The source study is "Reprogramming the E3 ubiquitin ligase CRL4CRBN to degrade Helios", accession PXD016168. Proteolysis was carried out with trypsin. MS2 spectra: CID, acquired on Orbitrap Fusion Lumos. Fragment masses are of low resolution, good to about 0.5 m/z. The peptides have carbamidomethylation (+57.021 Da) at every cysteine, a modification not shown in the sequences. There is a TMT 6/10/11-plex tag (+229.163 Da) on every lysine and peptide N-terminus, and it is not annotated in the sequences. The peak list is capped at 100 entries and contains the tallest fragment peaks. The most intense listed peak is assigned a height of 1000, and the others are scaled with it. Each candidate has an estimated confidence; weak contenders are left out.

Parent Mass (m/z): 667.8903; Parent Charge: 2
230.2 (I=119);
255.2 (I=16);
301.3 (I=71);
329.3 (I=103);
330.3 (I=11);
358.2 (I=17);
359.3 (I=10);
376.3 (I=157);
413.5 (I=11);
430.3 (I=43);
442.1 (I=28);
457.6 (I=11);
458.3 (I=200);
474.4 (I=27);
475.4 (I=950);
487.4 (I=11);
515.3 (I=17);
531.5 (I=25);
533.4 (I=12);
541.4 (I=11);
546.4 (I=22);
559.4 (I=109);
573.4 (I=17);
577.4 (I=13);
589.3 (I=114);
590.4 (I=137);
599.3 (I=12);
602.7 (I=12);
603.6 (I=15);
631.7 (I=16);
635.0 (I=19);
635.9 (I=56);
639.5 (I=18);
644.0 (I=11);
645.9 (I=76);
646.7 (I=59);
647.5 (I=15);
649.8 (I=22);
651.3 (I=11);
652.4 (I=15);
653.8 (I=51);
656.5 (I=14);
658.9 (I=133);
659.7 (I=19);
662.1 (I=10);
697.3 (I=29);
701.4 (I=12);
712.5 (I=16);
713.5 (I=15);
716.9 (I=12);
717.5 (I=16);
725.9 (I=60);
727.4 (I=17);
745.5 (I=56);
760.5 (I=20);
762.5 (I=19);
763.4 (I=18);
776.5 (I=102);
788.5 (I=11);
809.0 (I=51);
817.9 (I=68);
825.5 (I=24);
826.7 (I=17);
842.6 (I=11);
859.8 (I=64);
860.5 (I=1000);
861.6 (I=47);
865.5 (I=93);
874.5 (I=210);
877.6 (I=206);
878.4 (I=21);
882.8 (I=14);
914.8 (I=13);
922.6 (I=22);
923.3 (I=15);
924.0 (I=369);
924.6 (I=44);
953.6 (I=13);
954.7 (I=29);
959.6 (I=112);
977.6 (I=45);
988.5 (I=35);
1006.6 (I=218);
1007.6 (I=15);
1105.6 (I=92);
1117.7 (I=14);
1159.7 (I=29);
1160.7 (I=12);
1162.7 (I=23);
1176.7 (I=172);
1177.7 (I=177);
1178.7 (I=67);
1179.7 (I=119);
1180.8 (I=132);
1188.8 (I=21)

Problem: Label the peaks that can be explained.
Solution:
301.3 a1
329.3 b1
376.3 y1
430.3 a2
458.3 b2
475.4 y2
531.5 a3
559.4 b3
590.4 y3
658.9 parent-H2O++
745.5 b4
776.5 y4
860.5 b5
861.6 b5 isotope
877.6 y5
878.4 y5 isotope
959.6 b6
988.5 y6-H2O
1006.6 y6
1007.6 y6 isotope

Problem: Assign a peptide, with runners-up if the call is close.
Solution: VETWDVK
Posterior probability: 99%